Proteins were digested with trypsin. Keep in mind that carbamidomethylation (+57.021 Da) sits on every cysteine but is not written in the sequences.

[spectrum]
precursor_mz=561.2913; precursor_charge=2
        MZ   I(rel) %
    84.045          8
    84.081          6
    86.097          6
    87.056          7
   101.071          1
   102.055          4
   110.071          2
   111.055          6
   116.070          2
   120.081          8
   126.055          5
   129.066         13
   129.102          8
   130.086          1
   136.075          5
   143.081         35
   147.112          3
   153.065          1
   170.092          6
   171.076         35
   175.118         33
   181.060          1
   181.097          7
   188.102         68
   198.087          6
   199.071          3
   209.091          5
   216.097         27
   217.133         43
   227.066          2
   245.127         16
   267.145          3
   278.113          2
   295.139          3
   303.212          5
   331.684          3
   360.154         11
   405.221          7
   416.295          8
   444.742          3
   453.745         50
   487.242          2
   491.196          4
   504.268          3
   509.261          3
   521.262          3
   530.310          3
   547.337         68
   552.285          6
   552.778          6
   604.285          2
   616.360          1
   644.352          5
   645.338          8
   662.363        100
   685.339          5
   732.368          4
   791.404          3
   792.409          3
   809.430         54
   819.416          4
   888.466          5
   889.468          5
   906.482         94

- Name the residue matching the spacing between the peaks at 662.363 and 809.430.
  Between the peaks lies a gap of 147.067, matching phenylalanine (F), for which the residue mass is 147.068.

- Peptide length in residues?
  It has 9 residues.

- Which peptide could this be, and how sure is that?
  {"NTPFN(+0.98)MLKR": "near certain, 99%"}

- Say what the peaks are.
  84.081 is immonium K-NH3, 86.097 is immonium L/I, 87.056 is a1, 120.081 is immonium F, 175.118 is y1, 188.102 is a2, 198.087 is b2-H2O, 199.071 is b2-NH3, 216.097 is b2, 217.133 is internal-PF-CO, 245.127 is internal-PF, 295.139 is b3-H2O, 303.212 is y2, 331.684 is y5^2, 360.154 is internal-PFN(+0.98), 405.221 is y6^2, 416.295 is y3, 453.745 is y7^2, 491.196 is internal-PFN(+0.98)M, 504.268 is y8^2, 530.310 is y4-NH3, 547.337 is y4, 552.285 is precursor-H2O^2, 552.778 is precursor-NH3^2, 645.338 is y5-NH3, 662.363 is y5, 732.368 is internal-PFN(+0.98)MLK, 792.409 is y6-NH3, 809.430 is y6, 906.482 is y7

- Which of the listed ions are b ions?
  b2.

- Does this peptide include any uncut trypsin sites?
  Yes; the enzyme missed 1, after K8.